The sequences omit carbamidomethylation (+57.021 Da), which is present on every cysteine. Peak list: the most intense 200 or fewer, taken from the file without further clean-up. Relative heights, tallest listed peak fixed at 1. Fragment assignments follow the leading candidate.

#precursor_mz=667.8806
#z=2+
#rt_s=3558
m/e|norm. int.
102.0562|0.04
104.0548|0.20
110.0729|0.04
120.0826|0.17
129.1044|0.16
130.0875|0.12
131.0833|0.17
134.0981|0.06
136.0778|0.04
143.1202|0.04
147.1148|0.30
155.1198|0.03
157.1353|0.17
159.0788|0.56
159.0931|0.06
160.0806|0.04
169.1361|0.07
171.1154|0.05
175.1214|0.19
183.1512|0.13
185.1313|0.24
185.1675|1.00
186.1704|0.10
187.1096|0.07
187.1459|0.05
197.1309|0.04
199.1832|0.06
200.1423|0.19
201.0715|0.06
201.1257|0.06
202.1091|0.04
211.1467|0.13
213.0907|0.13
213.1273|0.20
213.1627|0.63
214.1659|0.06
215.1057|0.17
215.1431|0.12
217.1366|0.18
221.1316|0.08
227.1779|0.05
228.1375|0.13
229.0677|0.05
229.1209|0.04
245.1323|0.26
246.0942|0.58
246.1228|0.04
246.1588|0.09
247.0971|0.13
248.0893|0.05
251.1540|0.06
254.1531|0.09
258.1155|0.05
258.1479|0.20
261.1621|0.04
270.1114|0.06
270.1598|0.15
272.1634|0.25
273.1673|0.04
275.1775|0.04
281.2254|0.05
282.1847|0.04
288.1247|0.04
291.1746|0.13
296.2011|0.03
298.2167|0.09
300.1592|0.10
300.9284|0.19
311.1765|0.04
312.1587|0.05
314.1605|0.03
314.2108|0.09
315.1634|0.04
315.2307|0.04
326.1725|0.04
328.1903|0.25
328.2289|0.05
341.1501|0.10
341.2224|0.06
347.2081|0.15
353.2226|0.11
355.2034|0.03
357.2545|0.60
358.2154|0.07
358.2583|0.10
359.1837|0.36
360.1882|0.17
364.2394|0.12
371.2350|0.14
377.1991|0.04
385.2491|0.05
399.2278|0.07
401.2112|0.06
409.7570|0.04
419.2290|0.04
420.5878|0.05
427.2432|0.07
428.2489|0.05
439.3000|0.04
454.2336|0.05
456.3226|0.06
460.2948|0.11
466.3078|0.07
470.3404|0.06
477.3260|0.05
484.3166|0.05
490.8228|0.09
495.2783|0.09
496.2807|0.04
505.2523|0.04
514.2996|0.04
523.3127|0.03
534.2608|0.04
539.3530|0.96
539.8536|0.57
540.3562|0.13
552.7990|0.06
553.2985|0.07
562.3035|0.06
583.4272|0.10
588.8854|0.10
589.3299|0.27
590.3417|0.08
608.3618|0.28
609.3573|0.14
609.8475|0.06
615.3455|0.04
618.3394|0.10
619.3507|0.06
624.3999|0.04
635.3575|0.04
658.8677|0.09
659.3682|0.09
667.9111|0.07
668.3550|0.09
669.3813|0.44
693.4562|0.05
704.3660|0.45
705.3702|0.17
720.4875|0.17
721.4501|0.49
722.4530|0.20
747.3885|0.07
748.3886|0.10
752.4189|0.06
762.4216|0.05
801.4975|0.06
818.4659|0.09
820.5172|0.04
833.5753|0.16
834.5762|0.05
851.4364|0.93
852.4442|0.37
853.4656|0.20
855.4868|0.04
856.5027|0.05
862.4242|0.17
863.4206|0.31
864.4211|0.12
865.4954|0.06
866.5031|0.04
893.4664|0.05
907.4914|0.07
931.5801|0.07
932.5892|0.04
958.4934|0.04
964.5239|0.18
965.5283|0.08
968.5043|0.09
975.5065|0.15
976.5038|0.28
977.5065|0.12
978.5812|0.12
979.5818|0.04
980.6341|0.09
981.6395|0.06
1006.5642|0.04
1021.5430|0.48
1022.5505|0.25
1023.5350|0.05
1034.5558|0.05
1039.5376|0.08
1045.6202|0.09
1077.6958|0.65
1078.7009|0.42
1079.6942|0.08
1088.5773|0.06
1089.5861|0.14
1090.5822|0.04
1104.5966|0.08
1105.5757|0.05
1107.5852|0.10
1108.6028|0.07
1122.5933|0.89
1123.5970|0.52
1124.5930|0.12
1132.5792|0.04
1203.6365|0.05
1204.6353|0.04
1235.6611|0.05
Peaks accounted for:
175.12 → y1 +R
246.16 → y2 +A
347.21 → y3 +T
460.29 → y4 +L
704.37 → y6 +DE
851.44 → y7 +F
964.52 → y8 +L
1021.54 → y9 +G
1122.59 → y10 +T
618.34 → y11^2 +L
213.16 → b2 +VL
314.21 → b3 +T
371.24 → b4 +G
484.32 → b5 +L
1089.59 → b10
1105.58 → y10-NH3
552.80 → y10-H2O^2
296.20 → b3-H2O
353.22 → b4-H2O
466.31 → b5-H2O
185.17 → a2
456.32 → a5
658.87 → prec-H2O^2
254.15 → int. LTG-H2O
272.16 → int. LTG
385.25 → int. LTGL
102.06 → imm E
120.08 → imm F
186.17 → a2 M+1
214.17 → b2 M+1
273.17 → int. LTG M+1
553.30 → y10-H2O^2 M+1
659.37 → prec-H2O^2 M+1
705.37 → y6 M+1
852.44 → y7 M+1
965.53 → y8 M+1
1022.55 → y9 M+1
1090.58 → b10 M+1
1123.60 → y10 M+1
1124.59 → y10 M+2
Best hit: VLTGLFDELTAR, probability 0.99
Modifications: none; Chemical formula: C60H99N15O19; Calculated monoisotopic mass: 1333.7242 Da; Precursor mass error: +16.8 ppm; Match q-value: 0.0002; Protein match: Nuclease SbcCD subunit D (sbcD, A0A2R7ZZT4); Protein positions: 268-279; Taxon: Carnobacterium divergens; Residues the ladder does not order: D7-E8

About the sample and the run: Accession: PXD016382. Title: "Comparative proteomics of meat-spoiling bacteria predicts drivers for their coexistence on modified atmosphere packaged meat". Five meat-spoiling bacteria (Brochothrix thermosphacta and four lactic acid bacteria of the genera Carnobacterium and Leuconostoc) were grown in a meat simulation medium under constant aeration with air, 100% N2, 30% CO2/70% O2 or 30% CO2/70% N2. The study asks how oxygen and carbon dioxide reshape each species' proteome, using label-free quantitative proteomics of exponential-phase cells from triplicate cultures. Peptides were generated by digestion with trypsin. Measured on Q Exactive HF-X (HCD).